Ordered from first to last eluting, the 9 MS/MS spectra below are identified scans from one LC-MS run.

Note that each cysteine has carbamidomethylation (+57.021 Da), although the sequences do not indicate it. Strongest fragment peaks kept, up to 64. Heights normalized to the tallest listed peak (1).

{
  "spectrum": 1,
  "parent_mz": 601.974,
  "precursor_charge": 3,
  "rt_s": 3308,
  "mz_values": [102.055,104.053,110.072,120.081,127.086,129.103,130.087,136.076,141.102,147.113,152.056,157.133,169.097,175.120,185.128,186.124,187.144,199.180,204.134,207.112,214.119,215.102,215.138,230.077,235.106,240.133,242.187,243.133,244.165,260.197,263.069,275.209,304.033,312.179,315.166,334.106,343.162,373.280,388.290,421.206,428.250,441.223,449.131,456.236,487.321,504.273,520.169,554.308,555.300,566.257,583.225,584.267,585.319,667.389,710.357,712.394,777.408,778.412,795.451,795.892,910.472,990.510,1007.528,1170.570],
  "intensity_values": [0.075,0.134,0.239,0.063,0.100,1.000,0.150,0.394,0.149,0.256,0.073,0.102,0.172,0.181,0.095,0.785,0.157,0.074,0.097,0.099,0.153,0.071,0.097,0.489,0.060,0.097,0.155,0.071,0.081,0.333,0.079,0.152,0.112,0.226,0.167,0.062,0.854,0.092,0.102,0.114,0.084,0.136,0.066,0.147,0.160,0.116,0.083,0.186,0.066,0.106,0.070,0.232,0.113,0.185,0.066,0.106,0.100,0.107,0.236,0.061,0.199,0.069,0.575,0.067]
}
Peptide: NVYEKYPN(deam)QLIEHR
Conf.: very high
Formula: C81H122N22O25; Backbone bonds with an ion: 9 of 13; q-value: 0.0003; Observed mass: 1802.900 Da
Fragment ions: 175.120 = y1 +R, 312.179 = y2 +H, 441.223 = y3 +E, 554.308 = y4 +I, 667.389 = y5 +L, 795.451 = y6 +Q, 910.472 = y7 +N(deam), 1007.528 = y8 +P, 504.273 = y8²⁺, 795.892 = y12²⁺, 214.119 = b2 +NV, 778.412 = y6-NH3, 990.510 = y8-NH3, 186.124 = a2, 102.055 = E immonium, 110.072 = H immonium, 136.076 = Y immonium

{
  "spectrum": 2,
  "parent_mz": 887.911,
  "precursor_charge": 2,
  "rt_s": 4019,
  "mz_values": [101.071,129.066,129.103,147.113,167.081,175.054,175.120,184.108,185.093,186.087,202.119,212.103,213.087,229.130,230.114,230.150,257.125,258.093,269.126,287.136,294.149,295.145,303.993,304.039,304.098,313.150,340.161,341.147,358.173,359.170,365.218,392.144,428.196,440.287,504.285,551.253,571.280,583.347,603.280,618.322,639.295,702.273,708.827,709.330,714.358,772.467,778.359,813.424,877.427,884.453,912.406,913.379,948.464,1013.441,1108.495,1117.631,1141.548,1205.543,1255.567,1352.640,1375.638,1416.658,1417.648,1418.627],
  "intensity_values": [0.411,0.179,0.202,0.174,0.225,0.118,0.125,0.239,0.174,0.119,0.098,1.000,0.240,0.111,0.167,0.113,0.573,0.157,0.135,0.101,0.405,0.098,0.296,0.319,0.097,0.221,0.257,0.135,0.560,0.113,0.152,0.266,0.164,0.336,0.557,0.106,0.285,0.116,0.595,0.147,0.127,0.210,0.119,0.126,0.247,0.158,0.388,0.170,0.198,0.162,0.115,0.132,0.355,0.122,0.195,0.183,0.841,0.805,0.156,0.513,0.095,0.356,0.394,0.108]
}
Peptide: AGQTPNPCAVCNPLM(ox)K at M+1
Conf.: very high
Formula: C72H120N22O24S3; Backbone bonds with an ion: 12 of 15; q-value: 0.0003; Observed mass: 1773.807 Da (M+1 peak)
Fragment ions: 147.113 = y1 +K, 294.149 = y2 +M(ox), 504.285 = y4 +PL, 618.322 = y5 +N, 778.359 = y6 +C, 877.427 = y7 +V, 948.464 = y8 +A, 1108.495 = y9 +C, 1205.543 = y10 +P, 603.280 = y10²⁺, 708.827 = y12²⁺ +PN, 129.066 = b2 +AG, 257.125 = b3 +Q, 358.173 = b4 +T, 129.103 = y1-H2O, 230.150 = y2-CH4SO, 440.287 = y4-CH4SO, 714.358 = y6-CH4SO, 813.424 = y7-CH4SO, 1141.548 = y10-CH4SO, 571.280 = y10-CH4SO²⁺, 1352.640 = y12-CH4SO, 340.161 = b4-H2O, 341.147 = b4-NH3, 551.253 = b6-H2O, 101.071 = a2, 229.130 = a3, 184.108 = internal-PN-CO, 186.087 = internal-GQ, 202.119 = internal-QT-CO, 212.103 = internal-PN, 230.114 = internal-QT, 258.093 = internal-PC, 269.126 = internal-GQT-H2O, 287.136 = internal-GQT, 313.150 = internal-TPN, 428.196 = internal-PCAV, 639.295 = internal-PNPCAV, 702.273 = internal-PCAVCN, 709.330 = y12²⁺ iso1

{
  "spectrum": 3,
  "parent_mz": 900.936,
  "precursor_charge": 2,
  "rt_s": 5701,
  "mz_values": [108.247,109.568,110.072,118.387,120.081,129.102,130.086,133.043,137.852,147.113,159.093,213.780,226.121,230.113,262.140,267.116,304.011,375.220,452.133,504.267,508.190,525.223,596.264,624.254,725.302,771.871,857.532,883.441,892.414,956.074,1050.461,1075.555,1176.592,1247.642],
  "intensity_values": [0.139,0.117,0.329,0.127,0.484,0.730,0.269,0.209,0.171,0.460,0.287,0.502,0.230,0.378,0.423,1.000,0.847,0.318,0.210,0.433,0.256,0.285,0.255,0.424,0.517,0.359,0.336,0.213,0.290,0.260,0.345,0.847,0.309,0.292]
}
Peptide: WNDHATPVEFVELDK at M+1
Conf.: very high
Formula: C82H118N20O26; Backbone bonds with an ion: 8 of 14; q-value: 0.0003; Observed mass: 1799.857 Da (M+1 peak)
Fragment ions: 147.113 = y1 +K, 262.140 = y2 +D, 375.220 = y3 +L, 504.267 = y4 +E, 1075.555 = y9, 1176.592 = y10 +T, 1247.642 = y11 +A, 624.254 = b5, 725.302 = b6 +T, 1050.461 = b9 +PVE, 129.102 = y1-H2O, 130.086 = y1-NH3, 110.072 = H immonium, 120.081 = F immonium, 159.093 = W immonium

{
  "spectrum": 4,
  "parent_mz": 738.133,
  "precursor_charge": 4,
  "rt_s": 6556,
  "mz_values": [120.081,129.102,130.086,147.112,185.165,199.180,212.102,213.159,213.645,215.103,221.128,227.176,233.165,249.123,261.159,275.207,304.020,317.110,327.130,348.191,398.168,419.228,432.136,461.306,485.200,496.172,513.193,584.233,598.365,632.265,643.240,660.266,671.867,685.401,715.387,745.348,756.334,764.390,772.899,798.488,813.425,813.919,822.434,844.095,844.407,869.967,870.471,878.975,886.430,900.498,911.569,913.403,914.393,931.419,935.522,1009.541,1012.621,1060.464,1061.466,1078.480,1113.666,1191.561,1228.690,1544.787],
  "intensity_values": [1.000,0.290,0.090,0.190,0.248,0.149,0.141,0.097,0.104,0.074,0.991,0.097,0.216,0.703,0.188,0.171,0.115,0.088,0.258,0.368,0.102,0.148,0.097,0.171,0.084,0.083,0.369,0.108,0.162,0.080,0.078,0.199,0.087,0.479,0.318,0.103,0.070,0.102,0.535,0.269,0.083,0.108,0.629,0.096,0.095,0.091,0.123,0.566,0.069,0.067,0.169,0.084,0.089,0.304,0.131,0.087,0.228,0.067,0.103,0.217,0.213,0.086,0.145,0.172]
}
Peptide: TFVAPNDGEFIIVDSNDTTLLSHSVKK at M+2
Conf.: very high
Formula: C131H207N33O44; Backbone bonds with an ion: 21 of 26; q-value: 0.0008; Observed mass: 2948.503 Da (M+2 peak)
Fragment ions: 147.112 = y1 +K, 275.207 = y2 +K, 461.306 = y4 +SV, 598.365 = y5 +H, 685.401 = y6 +S, 798.488 = y7 +L, 911.569 = y8 +L, 1012.621 = y9 +T, 1113.666 = y10 +T, 1228.690 = y11 +D, 671.867 = y12²⁺ +N, 715.387 = y13²⁺ +S, 1544.787 = y14 +D, 772.899 = y14²⁺, 822.434 = y15²⁺ +V, 878.975 = y16²⁺ +I, 935.522 = y17²⁺ +I, 249.123 = b2 +TF, 348.191 = b3 +V, 419.228 = b4 +A, 745.348 = b7 +PND, 931.419 = b9 +GE, 1078.480 = b10 +F, 1191.561 = b11 +I, 129.102 = y1-H2O, 130.086 = y1-NH3, 764.390 = y14-NH3²⁺, 813.425 = y15-H2O²⁺, 813.919 = y15-NH3²⁺, 869.967 = y16-H2O²⁺, 870.471 = y16-NH3²⁺, 913.403 = b9-H2O, 914.393 = b9-NH3, 1060.464 = b10-H2O, 1061.466 = b10-NH3, 221.128 = a2, 185.165 = internal-IV-CO, 199.180 = internal-II-CO, 212.102 = internal-PN, 213.159 = internal-IV, 215.103 = internal-VD, 227.176 = internal-II, 233.165 = internal-FI-CO, 261.159 = internal-FI, 317.110 = internal-DSN, 327.130 = internal-PND, 398.168 = internal-APND, 432.136 = internal-DSND, 513.193 = internal-PNDGE, 660.266 = internal-PNDGEF, 120.081 = F immonium

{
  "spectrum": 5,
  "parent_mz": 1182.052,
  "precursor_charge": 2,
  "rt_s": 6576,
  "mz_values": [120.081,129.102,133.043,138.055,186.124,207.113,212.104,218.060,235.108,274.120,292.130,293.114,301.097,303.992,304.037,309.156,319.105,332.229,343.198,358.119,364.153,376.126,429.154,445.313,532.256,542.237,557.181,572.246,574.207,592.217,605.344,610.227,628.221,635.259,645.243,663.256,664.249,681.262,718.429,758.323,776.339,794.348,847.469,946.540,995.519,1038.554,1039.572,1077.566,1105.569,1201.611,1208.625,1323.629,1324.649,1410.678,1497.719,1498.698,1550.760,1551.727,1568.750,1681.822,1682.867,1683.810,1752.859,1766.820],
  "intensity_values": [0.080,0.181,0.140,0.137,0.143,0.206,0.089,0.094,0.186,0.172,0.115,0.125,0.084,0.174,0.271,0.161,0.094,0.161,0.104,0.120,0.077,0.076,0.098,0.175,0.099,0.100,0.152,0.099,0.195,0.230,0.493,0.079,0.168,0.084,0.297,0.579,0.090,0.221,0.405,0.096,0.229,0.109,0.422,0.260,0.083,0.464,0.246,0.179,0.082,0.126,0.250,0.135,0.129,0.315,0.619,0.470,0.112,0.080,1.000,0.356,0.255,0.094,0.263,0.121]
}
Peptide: SFGCGTAIASSDMMVELCLGKK at M+1
Conf.: very high
Formula: C98H164N26O33S4; Backbone bonds with an ion: 16 of 21; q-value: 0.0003; Observed mass: 2362.089 Da (M+1 peak)
Fragment ions: 332.229 = y3 +GKK, 445.313 = y4 +L, 605.344 = y5 +C, 718.429 = y6 +L, 847.469 = y7 +E, 946.540 = y8 +V, 1077.566 = y9 +M, 1208.625 = y10 +M, 1323.629 = y11 +D, 1410.678 = y12 +S, 1497.719 = y13 +S, 1568.750 = y14 +A, 1681.822 = y15 +I, 1752.859 = y16 +A, 235.108 = b2 +SF, 292.130 = b3 +G, 610.227 = b6 +CGT, 681.262 = b7 +A, 794.348 = b8 +I, 129.102 = y1-H2O, 1550.760 = y14-H2O, 1551.727 = y14-NH3, 274.120 = b3-H2O, 592.217 = b6-H2O, 663.256 = b7-H2O, 776.339 = b8-H2O, 207.113 = a2, 186.124 = internal-GK, 218.060 = internal-GC, 301.097 = internal-CGT-H2O, 319.105 = internal-CGT, 343.198 = internal-GTAI, 376.126 = internal-GCGT, 120.081 = F immonium, 133.043 = C(cam) immonium

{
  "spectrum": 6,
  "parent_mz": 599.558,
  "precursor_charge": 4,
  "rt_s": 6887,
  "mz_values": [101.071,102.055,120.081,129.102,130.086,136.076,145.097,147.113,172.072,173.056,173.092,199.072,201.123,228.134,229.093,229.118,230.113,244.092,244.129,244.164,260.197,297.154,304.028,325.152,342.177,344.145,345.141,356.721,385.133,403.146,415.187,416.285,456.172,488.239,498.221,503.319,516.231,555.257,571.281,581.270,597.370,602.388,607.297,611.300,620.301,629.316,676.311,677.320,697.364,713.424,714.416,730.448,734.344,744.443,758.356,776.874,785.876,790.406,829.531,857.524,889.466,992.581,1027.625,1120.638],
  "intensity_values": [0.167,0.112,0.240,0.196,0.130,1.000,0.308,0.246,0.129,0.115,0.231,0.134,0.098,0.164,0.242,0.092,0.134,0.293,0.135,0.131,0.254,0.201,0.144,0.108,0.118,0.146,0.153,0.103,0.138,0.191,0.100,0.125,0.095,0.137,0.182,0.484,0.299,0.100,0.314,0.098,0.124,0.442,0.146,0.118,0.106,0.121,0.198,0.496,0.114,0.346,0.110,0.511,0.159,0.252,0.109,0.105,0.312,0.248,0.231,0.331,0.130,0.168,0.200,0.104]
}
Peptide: TADDLIEATQDTGAYVQVSGVLK at M+1
Conf.: very high
Formula: C103H168N26O39; Backbone bonds with an ion: 13 of 22; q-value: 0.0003; Observed mass: 2394.203 Da (M+1 peak)
Fragment ions: 147.113 = y1 +K, 260.197 = y2 +L, 416.285 = y4 +GV, 503.319 = y5 +S, 602.388 = y6 +V, 730.448 = y7 +Q, 992.581 = y9 +YV, 1120.638 = y11 +GA, 173.092 = b2 +TA, 403.146 = b4 +DD, 516.231 = b5 +L, 629.316 = b6 +I, 758.356 = b7 +E, 129.102 = y1-H2O, 130.086 = y1-NH3, 713.424 = y7-NH3, 356.721 = y7-H2O²⁺, 385.133 = b4-H2O, 498.221 = b5-H2O, 611.300 = b6-H2O, 145.097 = a2, 488.239 = a5, 201.123 = internal-DL-CO, 228.134 = internal-VQ, 229.118 = internal-DL, 230.113 = internal-TQ, 244.092 = internal-QD, 244.129 = internal-VSG, 344.145 = internal-DDL, 345.141 = internal-TQD, 101.071 = Q immonium, 102.055 = E immonium, 136.076 = Y immonium

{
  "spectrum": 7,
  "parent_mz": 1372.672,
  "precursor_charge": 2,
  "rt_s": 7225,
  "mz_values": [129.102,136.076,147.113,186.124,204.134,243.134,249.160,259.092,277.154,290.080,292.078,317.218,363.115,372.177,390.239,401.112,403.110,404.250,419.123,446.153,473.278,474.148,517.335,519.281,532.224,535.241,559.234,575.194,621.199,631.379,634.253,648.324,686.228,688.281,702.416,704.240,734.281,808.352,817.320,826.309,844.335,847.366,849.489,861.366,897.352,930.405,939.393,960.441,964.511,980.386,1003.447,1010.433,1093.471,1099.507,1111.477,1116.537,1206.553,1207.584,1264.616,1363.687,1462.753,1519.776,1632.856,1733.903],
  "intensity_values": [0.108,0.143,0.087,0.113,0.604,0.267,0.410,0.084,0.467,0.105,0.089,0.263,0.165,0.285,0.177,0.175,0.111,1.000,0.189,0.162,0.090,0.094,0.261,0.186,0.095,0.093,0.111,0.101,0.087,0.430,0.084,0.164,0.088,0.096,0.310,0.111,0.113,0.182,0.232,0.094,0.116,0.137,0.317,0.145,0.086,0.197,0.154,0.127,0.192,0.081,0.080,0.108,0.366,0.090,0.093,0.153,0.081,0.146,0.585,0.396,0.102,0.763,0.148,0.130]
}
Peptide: YILEECMATIGVVGNEDFANISIGK at M+1
Conf.: very high
Formula: C120H191N29O40S2; Backbone bonds with an ion: 21 of 24; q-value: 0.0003; Observed mass: 2743.329 Da (M+1 peak)
Fragment ions: 147.113 = y1 +K, 204.134 = y2 +G, 317.218 = y3 +I, 404.250 = y4 +S, 517.335 = y5 +I, 631.379 = y6 +N, 702.416 = y7 +A, 849.489 = y8 +F, 964.511 = y9 +D, 1264.616 = y12 +GNE, 1363.687 = y13 +V, 1462.753 = y14 +V, 1519.776 = y15 +G, 1632.856 = y16 +I, 1733.903 = y17 +T, 277.154 = b2 +YI, 390.239 = b3 +L, 519.281 = b4 +E, 648.324 = b5 +E, 808.352 = b6 +C, 939.393 = b7 +M, 1010.433 = b8 +A, 1111.477 = b9 +T, 129.102 = y1-H2O, 186.124 = y2-H2O, 1093.471 = b9-H2O, 1206.553 = b10-H2O, 249.160 = a2, 243.134 = internal-LE, 259.092 = internal-EE, 290.080 = internal-EC, 292.078 = internal-CM, 363.115 = internal-CMA, 372.177 = internal-LEE, 401.112 = internal-EEC-H2O, 419.123 = internal-EEC, 136.076 = Y immonium

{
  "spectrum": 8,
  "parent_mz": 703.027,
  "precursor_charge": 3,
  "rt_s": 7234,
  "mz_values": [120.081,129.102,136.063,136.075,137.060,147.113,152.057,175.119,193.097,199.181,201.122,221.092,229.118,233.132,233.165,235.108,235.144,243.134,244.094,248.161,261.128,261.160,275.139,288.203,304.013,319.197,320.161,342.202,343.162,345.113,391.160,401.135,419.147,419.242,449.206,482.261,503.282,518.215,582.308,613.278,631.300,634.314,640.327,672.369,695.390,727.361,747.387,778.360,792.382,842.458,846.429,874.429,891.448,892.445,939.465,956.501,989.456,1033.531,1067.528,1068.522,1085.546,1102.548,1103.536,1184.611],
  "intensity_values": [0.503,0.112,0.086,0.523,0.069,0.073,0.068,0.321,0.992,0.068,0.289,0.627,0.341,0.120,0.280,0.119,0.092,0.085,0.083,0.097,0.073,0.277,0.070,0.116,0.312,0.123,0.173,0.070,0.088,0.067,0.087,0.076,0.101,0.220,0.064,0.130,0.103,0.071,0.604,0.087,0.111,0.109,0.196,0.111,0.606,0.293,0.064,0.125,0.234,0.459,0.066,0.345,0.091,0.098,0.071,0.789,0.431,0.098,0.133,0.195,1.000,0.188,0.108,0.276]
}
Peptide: IFLESSDVIIDFSSAYATK at M+1
Conf.: very high
Formula: C97H148N20O32; Backbone bonds with an ion: 13 of 18; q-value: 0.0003; Observed mass: 2106.059 Da (M+1 peak)
Fragment ions: 147.113 = y1 +K, 248.161 = y2 +T, 319.197 = y3 +A, 482.261 = y4 +Y, 640.327 = y6 +SA, 727.361 = y7 +S, 874.429 = y8 +F, 989.456 = y9 +D, 1102.548 = y10 +I, 261.160 = b2 +IF, 503.282 = b4 +LE, 792.382 = b7 +SSD, 891.448 = b8 +V, 129.102 = y1-H2O, 233.165 = a2, 342.202 = internal-IID, 120.081 = F immonium, 136.075 = Y immonium, 892.445 = b8 iso1

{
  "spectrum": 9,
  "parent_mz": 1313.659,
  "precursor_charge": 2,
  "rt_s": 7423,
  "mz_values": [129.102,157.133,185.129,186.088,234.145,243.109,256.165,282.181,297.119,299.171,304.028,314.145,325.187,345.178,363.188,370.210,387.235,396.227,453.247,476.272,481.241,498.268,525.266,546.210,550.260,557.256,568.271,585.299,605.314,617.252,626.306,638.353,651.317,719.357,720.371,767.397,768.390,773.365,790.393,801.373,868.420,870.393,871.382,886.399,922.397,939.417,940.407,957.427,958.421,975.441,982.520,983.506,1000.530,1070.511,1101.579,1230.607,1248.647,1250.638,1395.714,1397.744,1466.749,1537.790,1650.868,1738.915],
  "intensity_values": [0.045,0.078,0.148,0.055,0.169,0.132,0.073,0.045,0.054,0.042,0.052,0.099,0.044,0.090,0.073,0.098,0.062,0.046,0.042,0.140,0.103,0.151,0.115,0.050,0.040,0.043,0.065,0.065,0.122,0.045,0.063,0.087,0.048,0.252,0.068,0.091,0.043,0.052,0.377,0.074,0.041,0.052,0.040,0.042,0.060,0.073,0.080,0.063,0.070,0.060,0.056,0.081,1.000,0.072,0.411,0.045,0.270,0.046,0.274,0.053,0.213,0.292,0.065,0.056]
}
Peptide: ALANQSTDSSIAAFFTPIANELESK at M+1
Conf.: very high
Formula: C115H181N29O41; Backbone bonds with an ion: 19 of 24; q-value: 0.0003; Observed mass: 2625.303 Da (M+1 peak)
Fragment ions: 234.145 = y2 +SK, 363.188 = y3 +E, 476.272 = y4 +L, 605.314 = y5 +E, 719.357 = y6 +N, 790.393 = y7 +A, 1000.530 = y9 +PI, 1101.579 = y10 +T, 1248.647 = y11 +F, 1395.714 = y12 +F, 1466.749 = y13 +A, 1537.790 = y14 +A, 1650.868 = y15 +I, 185.129 = b2 +AL, 256.165 = b3 +A, 370.210 = b4 +N, 498.268 = b5 +Q, 585.299 = b6 +S, 801.373 = b8 +TD, 975.441 = b10 +SS, 1230.607 = b13 +IAA, 129.102 = y1-H2O, 345.178 = y3-H2O, 773.365 = y7-NH3, 982.520 = y9-H2O, 983.506 = y9-NH3, 481.241 = b5-NH3, 568.271 = b6-NH3, 870.393 = b9-H2O, 871.382 = b9-NH3, 957.427 = b10-H2O, 1070.511 = b11-H2O, 157.133 = a2, 186.088 = internal-AN, 243.109 = internal-NQ, 282.181 = internal-PIA, 299.171 = internal-LAN, 314.145 = internal-ANQ, 396.227 = internal-PIAN, 525.266 = internal-PIANE, 638.353 = internal-PIANEL

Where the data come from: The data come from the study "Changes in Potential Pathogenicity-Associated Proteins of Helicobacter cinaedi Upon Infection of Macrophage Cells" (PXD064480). The sample derives from Helicobacter cinaedi CCUG 18818 = ATCC BAA-847. Proteome of Helicobacter cinaedi strain BAA-847 was profiled under standard culture conditions and after 24 h infection of M1-type macrophages derived from donor blood, to find proteins linked to pathogenicity and foam cell formation. Experimental condition: strain: ATCC BAA-847. Proteins were cut into peptides with trypsin. The mass spectrometer was Q Exactive HF.